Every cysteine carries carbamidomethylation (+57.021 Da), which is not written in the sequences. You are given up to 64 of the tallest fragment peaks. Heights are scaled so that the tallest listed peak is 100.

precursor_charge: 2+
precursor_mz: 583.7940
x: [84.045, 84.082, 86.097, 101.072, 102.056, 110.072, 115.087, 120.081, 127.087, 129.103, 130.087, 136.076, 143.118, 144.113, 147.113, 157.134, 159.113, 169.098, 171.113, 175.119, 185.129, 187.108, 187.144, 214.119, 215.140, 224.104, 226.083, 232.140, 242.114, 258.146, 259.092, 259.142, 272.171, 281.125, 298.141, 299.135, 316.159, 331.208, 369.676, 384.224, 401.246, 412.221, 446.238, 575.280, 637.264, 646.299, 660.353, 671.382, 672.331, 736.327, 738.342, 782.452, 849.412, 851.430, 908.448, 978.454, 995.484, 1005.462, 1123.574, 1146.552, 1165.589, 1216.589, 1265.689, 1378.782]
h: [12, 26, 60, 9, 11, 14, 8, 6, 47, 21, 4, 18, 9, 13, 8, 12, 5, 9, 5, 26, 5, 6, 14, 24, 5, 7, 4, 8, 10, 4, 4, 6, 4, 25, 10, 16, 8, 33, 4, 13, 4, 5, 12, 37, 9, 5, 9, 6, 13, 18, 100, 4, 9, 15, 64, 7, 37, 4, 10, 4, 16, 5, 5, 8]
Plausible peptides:
1. K(+43.01)SGLYEDGVR, 65%
2. (+43.01)-KSGLYEDGVR, 25%
Positional isomers that this scan does not fully resolve.
Organism: Enterobacter cloacae
Fragment annotation, assuming the first: E-H2O immonium (84.05); L/I immonium (86.10); E immonium (102.06); Y immonium (136.08); internal GL-CO (143.12); a(1) (144.11); internal GL (171.11); y(1) (175.12); b(2)-NH3 (242.11); internal SGL (258.15); b(2) (259.14); b(3)-NH3 (299.14); b(3) (316.16); y(3) (331.21); y(6)²⁺ (369.68); b(4)-NH3 (412.22); y(4) (446.24); y(5) (575.28); y(6) (738.34); y(7) (851.43); y(8) (908.45); y(9)-NH3 (978.45); y(9) (995.48)

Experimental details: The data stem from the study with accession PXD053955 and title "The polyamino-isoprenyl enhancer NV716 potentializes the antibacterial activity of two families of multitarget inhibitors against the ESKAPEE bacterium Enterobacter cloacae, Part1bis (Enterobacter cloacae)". Organism: Enterobacter cloacae. Digestion: trypsin. Acquired on Q Exactive Plus. The peak lists were processed by MaxQuant, which moves fragments of known charge to their 1+ m/z.